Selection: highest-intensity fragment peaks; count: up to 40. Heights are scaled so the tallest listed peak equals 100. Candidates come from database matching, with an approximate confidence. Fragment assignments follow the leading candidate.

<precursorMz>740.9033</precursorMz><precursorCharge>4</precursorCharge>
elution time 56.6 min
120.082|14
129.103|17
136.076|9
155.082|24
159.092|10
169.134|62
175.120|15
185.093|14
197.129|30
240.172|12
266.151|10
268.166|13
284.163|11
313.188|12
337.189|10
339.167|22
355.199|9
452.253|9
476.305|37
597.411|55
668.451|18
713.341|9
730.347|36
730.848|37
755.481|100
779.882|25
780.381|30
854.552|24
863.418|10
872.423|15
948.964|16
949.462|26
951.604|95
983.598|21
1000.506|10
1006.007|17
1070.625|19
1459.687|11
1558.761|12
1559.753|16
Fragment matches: 175.120 y1 +R | 597.411 y5 | 668.451 y6 +A | 755.481 y7 +S | 854.552 y8 +V | 951.604 y9 +P | 476.305 y9^2 | 713.341 b6 | 1459.687 b13 | 730.347 b13^2 | 1558.761 b14 +V | 779.882 b14^2 | 948.964 b18^2 | 863.418 b16-NH3^2 | 155.082 PG internal | 169.134 VP-CO internal | 185.093 PS internal | 197.129 VP internal | 266.151 VPS-H2O internal | 268.166 PGL internal | 284.163 VPS internal | 339.167 PSPG internal | 355.199 SPGL internal | 452.253 PSPGL internal | 159.092 immonium W | 730.848 b13^2 isotope | 780.381 b14^2 isotope | 949.462 b18^2 isotope | 1559.753 b14 isotope
Call: C(pyrocam)STKPRPPPGPWDVPSPGLPVSAPILVR
ID confidence: less likely
Precursor neutral mass: 2959.584 Da

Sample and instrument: Source organism: Homo sapiens. Digest: trypsin. The fragmentation method was HCD, and the measurements were made on Q Exactive.